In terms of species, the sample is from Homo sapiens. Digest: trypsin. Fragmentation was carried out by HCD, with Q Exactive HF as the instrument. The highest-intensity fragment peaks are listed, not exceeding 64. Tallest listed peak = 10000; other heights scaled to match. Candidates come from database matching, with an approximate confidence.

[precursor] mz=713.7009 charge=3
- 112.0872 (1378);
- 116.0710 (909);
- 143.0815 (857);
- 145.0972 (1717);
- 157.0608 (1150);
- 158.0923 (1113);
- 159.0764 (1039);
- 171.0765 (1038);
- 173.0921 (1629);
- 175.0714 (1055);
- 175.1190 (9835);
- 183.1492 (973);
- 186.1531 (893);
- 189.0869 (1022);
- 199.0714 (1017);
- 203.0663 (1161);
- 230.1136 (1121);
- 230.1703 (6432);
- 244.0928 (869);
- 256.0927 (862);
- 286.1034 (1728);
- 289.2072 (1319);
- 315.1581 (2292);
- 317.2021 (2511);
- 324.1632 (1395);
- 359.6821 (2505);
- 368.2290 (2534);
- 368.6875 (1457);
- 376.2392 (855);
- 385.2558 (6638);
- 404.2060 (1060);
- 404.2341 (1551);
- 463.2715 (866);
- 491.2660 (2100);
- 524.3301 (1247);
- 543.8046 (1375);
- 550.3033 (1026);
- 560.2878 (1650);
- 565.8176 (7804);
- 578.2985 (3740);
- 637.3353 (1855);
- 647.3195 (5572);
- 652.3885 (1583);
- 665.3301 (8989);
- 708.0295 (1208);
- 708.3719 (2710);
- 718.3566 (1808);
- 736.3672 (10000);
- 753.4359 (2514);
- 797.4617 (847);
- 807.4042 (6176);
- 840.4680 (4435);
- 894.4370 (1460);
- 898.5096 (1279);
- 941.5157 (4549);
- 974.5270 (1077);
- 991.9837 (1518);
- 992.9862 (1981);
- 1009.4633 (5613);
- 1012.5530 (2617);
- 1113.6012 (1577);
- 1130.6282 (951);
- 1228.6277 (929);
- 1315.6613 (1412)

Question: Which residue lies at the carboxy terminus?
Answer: R (arginine).

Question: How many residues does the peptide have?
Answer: It contains 19 residues.

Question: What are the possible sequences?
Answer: [+229.1629]-SSSSSAASDTATSTQRPLR 99%

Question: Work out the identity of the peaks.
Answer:
112.0872	immonium R-NH3
143.0815	internal AA
145.0972	internal TA-CO
157.0608	internal SS-H2O
158.0923	y1-NH3
159.0764	internal SA
171.0765	internal TS-H2O
173.0921	internal TA
175.0714	internal SS
175.1190	y1
189.0869	internal TS
203.0663	internal SD
230.1136	internal TQ
230.1703	tag ion
289.2072	a1
317.2021	b1
368.2290	y3-NH3
376.2392	a2
385.2558	y3
404.2341	b2
463.2715	a3
491.2660	b3
524.3301	y4-NH3
550.3033	a4
560.2878	b4-H2O
565.8176	y10++
578.2985	b4
637.3353	a5
647.3195	b5-H2O
652.3885	y5-NH3
665.3301	b5
708.0295	precursor-NH3+++
708.3719	a6
718.3566	b6-H2O
736.3672	b6
753.4359	y6-NH3
807.4042	b7
840.4680	y7-NH3
894.4370	b8
941.5157	y8-NH3
1009.4633	b9
1012.5530	y9-NH3
1113.6012	y10-NH3
1130.6282	y10
1228.6277	y11-NH3
1315.6613	y12-NH3

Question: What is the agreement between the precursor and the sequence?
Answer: From the calculated m/z, 713.6995, an error of +2.0 ppm follows.